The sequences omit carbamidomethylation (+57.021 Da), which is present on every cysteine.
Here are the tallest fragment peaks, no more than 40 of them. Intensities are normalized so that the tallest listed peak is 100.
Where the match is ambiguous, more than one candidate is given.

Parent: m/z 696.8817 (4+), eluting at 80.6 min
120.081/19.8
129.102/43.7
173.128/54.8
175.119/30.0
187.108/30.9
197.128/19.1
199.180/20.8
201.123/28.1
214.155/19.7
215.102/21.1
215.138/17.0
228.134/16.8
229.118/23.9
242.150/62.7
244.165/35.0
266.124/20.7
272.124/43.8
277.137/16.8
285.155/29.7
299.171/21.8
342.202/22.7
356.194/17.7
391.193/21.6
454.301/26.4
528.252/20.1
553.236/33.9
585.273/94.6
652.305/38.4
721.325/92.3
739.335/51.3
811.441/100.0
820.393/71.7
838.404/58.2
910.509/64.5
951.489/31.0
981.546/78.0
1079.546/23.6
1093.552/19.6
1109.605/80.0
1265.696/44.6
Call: GAHTGEVSVLQLLDVGVQAVILGHSER
Assignment confidence: 99%
Modifications: none
Chemical formula: C121H202N36O39
Calculated mass: 2783.4930 Da
Precursor mass error: +1.7 ppm
Matched intensity: 84%
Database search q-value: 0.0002
Taxon: Treponema denticola
Residues the ladder does not order: G1-H3, T4-E6, L12-V15, G16-V17, S25-E26
Assignments: 175.119 (y1); 187.108 (int VS); 201.123 (int EV-28); 214.155 (int LQ-28); 215.102 (int DV); 228.134 (int VQ); 229.118 (int EV); 242.150 (int LQ); 266.124 (b3); 272.124 (int DVG); 285.155 (int GVQ); 299.171 (int VQA); 342.202 (int LLD); 356.194 (int GVQA); 391.193 (y3); 454.301 (int VLQL); 528.252 (y4); 553.236 (b6); 585.273 (y5); 652.305 (b7); 721.325 (b8-18); 739.335 (b8); 811.441 (y7); 820.393 (b9-18); 838.404 (b9); 910.509 (y8); 951.489 (b10); 981.546 (y9); 1079.546 (b11); 1109.605 (y10); 1265.696 (y12)

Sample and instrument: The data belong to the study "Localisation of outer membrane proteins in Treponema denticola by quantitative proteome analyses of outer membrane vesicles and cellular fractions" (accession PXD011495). Organism(s): Treponema denticola ATCC 35405. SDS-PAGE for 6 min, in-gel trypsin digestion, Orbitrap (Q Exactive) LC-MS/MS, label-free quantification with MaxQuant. Sample details: strain: ATCC 35405. Proteins were cut into peptides with trypsin. Acquisition was done on Q Exactive.